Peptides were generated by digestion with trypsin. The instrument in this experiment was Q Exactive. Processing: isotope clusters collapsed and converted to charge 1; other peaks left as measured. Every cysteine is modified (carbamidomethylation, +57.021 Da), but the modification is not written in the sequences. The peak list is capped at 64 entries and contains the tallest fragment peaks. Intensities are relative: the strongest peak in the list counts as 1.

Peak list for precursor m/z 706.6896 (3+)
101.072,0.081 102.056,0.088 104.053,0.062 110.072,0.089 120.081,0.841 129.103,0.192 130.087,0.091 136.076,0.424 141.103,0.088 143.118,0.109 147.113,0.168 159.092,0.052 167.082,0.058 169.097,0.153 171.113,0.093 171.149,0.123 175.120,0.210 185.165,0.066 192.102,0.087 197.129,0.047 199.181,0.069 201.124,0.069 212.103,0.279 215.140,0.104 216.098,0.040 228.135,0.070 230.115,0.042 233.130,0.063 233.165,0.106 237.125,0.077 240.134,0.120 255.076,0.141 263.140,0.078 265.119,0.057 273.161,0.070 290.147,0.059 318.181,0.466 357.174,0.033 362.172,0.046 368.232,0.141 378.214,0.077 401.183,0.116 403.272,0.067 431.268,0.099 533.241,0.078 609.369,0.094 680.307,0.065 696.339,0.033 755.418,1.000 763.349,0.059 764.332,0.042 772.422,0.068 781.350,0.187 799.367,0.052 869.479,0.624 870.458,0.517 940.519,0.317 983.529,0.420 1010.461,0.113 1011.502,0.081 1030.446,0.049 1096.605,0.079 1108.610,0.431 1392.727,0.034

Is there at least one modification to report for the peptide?
No modification to report.

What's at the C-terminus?
K = lysine.

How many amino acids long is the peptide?
It has 19 residues.

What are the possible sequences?
YTNATFTPNPAAPYTFTLK (0.99)

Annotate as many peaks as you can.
[(147.11, "y1 +K"), (609.37, "y5"), (772.42, "y6 +Y"), (869.48, "y7 +P"), (940.52, "y8 +A"), (1108.61, "y10 +PA"), (870.46, "y16^2"), (265.12, "b2 +YT"), (799.37, "b7"), (1010.46, "b9 +PN"), (129.10, "y1-H2O"), (130.09, "y1-NH3"), (533.24, "b5-H2O"), (680.31, "b6-H2O"), (781.35, "b7-H2O"), (237.13, "a2"), (141.10, "internal PA-CO"), (169.10, "internal PA"), (197.13, "internal TL-H2O"), (212.10, "internal PN"), (215.14, "internal TL"), (216.10, "internal TN"), (240.13, "internal PAA"), (362.17, "internal PYT"), (120.08, "immonium F"), (136.08, "immonium Y")]

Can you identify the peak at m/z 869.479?
Peak m/z 869.479 -> y7: the last 7 residues (PYTFTLK), charge 1+.

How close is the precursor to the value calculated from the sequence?
Compared with the calculated m/z (706.6896), the error amounts to 0.0 ppm.

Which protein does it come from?
Guide RNA binding protein (Tb11.01.4860, Q382K8), residues 151 to 169.

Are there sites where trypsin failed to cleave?
Zero missed sites.